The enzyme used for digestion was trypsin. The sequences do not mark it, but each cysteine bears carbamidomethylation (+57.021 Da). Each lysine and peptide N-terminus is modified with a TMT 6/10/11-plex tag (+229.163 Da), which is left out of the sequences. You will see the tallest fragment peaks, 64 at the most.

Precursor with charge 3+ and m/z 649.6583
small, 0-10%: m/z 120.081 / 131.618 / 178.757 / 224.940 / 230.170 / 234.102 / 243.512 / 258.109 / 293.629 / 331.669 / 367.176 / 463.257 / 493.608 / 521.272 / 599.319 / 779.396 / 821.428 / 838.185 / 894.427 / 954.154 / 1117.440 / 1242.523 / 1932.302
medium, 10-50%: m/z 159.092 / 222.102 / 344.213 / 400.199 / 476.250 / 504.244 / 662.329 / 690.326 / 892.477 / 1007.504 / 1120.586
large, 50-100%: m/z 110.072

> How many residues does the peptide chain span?
14 residues.

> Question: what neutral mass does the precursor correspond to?
1945.953 Da [(m/z − 1.00728) × 3].

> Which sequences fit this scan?
NCWHLDAAMRPSFL
P(correct): 99%

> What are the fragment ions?
463.257: y4, 821.428: y7, 892.477: y8, 1007.504: y9, 1120.586: y10, 344.213: b1, 504.244: b2, 690.326: b3, 476.250: a2, 662.329: a3, 258.109: int DAA, 110.072: H immonium, 120.081: F immonium, 159.092: W immonium, 230.170: tag ion